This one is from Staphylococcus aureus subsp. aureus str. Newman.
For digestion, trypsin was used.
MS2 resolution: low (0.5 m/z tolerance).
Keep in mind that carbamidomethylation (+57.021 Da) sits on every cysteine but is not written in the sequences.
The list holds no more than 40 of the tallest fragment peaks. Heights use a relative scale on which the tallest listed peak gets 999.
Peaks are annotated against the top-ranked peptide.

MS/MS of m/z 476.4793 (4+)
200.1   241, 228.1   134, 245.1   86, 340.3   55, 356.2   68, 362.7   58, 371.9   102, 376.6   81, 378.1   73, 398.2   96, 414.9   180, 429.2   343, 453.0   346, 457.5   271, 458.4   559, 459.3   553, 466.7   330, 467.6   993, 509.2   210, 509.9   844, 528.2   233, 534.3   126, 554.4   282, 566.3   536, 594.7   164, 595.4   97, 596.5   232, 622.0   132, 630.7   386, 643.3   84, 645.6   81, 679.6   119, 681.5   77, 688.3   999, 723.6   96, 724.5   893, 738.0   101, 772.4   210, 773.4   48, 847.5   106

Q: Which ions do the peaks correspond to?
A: 378.1 (y_9^3), 429.2 (b_4), 453.0 (y_7^2), 509.9 (y_8^2), 528.2 (b_5), 554.4 (y_14^3), 566.3 (y_9^2), 622.0 (b_11-H2O^2 or y_10-H2O^2), 630.7 (b_11^2 or y_10^2), 643.3 (y_5 or b_6), 679.6 (y_11-H2O^2), 688.3 (y_11^2), 738.0 (y_12^2), 772.4 (b_7)

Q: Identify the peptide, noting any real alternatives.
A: NQDAVDELNTCHTNK(+8)K(+8), firm